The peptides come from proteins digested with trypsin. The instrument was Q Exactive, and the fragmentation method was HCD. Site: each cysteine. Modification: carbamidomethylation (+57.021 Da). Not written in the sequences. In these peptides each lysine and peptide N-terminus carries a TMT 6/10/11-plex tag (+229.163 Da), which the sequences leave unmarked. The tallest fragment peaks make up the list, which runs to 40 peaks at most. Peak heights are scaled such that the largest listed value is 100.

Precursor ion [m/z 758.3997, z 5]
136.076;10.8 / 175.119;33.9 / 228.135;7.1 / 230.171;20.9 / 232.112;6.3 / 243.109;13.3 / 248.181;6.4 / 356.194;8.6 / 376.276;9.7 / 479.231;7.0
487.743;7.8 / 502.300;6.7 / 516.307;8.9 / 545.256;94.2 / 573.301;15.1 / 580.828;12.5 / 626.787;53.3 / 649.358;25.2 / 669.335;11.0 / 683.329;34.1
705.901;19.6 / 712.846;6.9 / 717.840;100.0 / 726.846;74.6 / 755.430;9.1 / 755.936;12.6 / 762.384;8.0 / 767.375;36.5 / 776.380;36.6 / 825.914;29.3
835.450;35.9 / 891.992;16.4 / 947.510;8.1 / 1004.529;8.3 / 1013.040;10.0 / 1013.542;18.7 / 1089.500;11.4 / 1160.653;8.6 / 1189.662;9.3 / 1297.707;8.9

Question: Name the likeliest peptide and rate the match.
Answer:
  RMPCAEDYLSVVLNQLCVLHEKTPVSDR: 0.99

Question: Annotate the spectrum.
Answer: 136.08 is imm. Y; 175.12 is y1; 228.14 is int(LN); 230.17 is intact tag; 243.11 is int(NQ); 356.19 is int(LNQ); 479.23 is b6-NH3^2; 487.74 is b6^2; 516.31 is y7^2; 545.26 is b7^2; 573.30 is y5; 580.83 is y8^2; 626.79 is b8^2; 649.36 is y9^2; 683.33 is b9^2; 705.90 is y10^2; 717.84 is b10-H2O^2; 726.85 is b10^2; 755.43 is y11^2; 755.94 is y11^2 iso1; 767.38 is b11-H2O^2; 776.38 is b11^2; 825.91 is b12^2; 835.45 is y12^2; 891.99 is y13^2; 947.51 is y14-NH3^2; 1004.53 is y15-NH3^2; 1013.04 is y15^2; 1013.54 is y15^2 iso1; 1089.50 is b7; 1160.65 is y8; 1297.71 is y9

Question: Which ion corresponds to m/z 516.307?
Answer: Identity of m/z 516.307: y7^2 - the last 7 residues (KTPVSDR), charge 2+.

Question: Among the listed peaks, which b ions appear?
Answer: b6, b7, b8, b9, b10, b11 and b12.